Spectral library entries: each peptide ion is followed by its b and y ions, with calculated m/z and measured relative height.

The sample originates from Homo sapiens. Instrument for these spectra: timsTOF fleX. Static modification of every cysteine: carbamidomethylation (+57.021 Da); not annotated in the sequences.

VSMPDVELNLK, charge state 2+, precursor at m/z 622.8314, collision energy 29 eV
415.201;19 "b4"
487.324;33 "y4"
530.228;12 "b5"
616.366;12 "y5"
715.435;25 "y6"
830.462;33 "y7"
927.515;100 "y8"
1058.555;8 "y9"
1145.587;15 "y10"

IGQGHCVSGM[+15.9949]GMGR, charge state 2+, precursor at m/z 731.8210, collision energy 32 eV
356.193;49 "b4"
493.252;67 "b5"
567.238;57 "y5"
624.259;62 "y6"
653.282;69 "b6"
711.291;48 "y7"
752.351;35 "b7"
810.360;100 "y8"
839.383;67 "b8"
970.390;49 "y9"
1043.440;85 "b10"
1107.449;25 "y10"

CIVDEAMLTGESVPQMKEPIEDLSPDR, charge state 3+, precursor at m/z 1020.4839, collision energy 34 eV
488.217;16 "b4"
521.264;100 "y9^2"
617.260;74 "b5"
688.297;62 "b6"
827.909;80 "y14^2"
877.443;82 "y15^2"
945.444;49 "b17^2"
1041.521;36 "y9"
1064.515;47 "y19^2"
1090.491;46 "b10"
1121.057;72 "y20^2"
1222.096;70 "y22^2"
1337.126;61 "b24^2"
1393.665;64 "y25^2"
1654.811;16 "y14"

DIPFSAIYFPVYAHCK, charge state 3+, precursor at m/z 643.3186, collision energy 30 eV
229.118;19 "b2"
437.716;92 "y7^2"
444.202;46 "y3"
515.240;57 "y4"
631.309;52 "b6"
649.324;66 "y10^2"
678.303;73 "y5"
777.371;10 "y6"
801.892;66 "y13^2"
850.419;82 "y14^2"
874.424;100 "y7"
1021.492;40 "y8"
1054.524;48 "b9"
1184.556;62 "y9"

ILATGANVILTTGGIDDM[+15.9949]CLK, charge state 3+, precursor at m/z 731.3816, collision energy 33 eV
399.260;14 "b4"
420.228;27 "y3"
456.282;23 "b5"
512.726;45 "y9^2"
527.319;31 "b6"
563.249;31 "y10^2"
567.263;16 "y4"
613.773;42 "y11^2"
641.362;27 "b7"
682.290;31 "y5"
740.430;100 "b8"
797.317;25 "y6"
853.514;52 "b9"
897.442;50 "y17^2"
910.401;31 "y7"
947.966;48 "y18^2"
966.598;32 "b10"
967.422;16 "y8"
983.485;32 "y19^2"
1024.444;63 "y9"
1067.646;19 "b11"
1125.491;25 "y10"
1226.539;51 "y11"
1282.737;33 "b14"
1339.623;5 "y12"

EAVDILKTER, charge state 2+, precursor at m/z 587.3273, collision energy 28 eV
405.209;49 "y3"
415.182;100 "b4"
528.266;36 "b5"
533.304;35 "y4"
646.388;45 "y5"
759.472;68 "y6"
874.499;100 "y7"
973.568;59 "y8"

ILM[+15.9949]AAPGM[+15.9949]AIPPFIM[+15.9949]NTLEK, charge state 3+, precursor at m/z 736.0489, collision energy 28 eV
516.285;27 "b5"
603.315;100 "y10^2"
604.330;35 "y5"
670.359;27 "b7"
751.365;16 "y6"
817.395;44 "b8"
864.450;33 "y7"
888.432;26 "b9"
1001.516;57 "b10"
1205.623;37 "y10"

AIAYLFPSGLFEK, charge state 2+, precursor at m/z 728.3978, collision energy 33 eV
256.166;17 "b3"
276.155;37 "y2"
419.229;49 "b4"
423.224;16 "y3"
532.313;41 "b5"
679.381;45 "b6"
680.361;40 "y6"
776.434;6 "b7"
777.414;100 "y7"
924.483;69 "y8"
1033.572;35 "b10"
1037.567;27 "y9"
1200.630;18 "y10"
1271.667;32 "y11"